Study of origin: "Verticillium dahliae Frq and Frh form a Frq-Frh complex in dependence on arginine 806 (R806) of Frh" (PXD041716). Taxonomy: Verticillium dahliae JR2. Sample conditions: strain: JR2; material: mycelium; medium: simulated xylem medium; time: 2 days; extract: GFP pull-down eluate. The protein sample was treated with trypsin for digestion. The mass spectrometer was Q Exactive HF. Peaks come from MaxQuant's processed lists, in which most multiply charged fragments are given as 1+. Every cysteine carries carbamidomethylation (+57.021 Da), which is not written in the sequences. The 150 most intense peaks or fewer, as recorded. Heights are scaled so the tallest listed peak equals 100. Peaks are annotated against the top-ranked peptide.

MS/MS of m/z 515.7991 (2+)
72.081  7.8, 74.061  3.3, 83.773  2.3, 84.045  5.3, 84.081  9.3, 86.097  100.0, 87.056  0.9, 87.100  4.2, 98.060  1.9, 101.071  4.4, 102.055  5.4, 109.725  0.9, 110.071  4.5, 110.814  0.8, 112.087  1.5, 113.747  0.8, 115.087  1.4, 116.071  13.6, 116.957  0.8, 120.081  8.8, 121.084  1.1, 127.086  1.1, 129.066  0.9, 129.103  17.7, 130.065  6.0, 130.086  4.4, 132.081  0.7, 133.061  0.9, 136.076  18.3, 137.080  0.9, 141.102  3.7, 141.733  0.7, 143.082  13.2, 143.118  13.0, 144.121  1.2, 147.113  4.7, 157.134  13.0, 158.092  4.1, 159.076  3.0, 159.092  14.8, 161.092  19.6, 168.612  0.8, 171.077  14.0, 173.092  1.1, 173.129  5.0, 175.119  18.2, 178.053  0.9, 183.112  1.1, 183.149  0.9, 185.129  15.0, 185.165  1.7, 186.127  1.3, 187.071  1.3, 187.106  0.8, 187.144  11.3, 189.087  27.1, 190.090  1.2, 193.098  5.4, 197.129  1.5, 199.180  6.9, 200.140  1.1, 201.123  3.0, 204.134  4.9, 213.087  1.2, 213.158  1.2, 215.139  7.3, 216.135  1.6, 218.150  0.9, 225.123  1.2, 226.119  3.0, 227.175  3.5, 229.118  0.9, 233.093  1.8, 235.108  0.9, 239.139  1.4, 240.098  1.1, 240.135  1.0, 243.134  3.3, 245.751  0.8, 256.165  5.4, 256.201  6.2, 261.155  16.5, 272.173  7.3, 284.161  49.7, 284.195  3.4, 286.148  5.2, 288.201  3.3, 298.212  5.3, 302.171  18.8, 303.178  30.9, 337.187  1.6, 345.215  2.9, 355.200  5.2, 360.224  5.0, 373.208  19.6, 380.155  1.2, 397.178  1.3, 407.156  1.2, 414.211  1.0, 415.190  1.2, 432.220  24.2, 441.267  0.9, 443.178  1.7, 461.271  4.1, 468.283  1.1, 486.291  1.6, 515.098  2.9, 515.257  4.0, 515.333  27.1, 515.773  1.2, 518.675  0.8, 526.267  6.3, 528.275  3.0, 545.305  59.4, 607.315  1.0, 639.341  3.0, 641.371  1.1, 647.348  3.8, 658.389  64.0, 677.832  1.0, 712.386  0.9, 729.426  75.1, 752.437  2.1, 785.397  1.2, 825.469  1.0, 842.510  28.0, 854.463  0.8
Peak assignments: y(1) at 175.119 | y(2) at 303.178 | y(3) at 432.220 | y(4) at 545.305 | y(5) at 658.389 | y(6) at 729.426 | y(7) at 842.510 | b(2) at 189.087 | b(3) at 302.171 | b(4) at 373.208 | b(5) at 486.291 | y(1)-NH3 at 158.092 | y(2)-NH3 at 286.148 | y(3)-H2O at 414.211 | y(3)-NH3 at 415.190 | y(4)-NH3 at 528.275 | b(2)-H2O at 171.077 | b(3)-H2O at 284.161 | b(4)-H2O at 355.200 | b(5)-H2O at 468.283 | a(2) at 161.092 | a(4) at 345.215 | int LA-CO at 157.134 | int LA at 185.129 | int TL-CO at 187.144 | int TL-H2O at 197.129 | int IL-CO at 199.180 | int TL at 215.139 | int LE-H2O at 225.123 | int IL at 227.175 | int LE at 243.134 | int LAI at 298.212 | immonium T at 74.061 | immonium E-H2O at 84.045 | immonium L/I at 86.097 | immonium Q at 101.071 | immonium E at 102.055 | immonium R-NH3 at 112.087 | immonium L/I 13C at 87.100 | b(2) 13C at 190.090
Best candidate: STLAILEQR
Confidence in the match: very high
Modifications: none
Share of listed intensity explained: 67%
Bond coverage: 7 of 8
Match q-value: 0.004
Order not fixed by the main ion series: S1-T2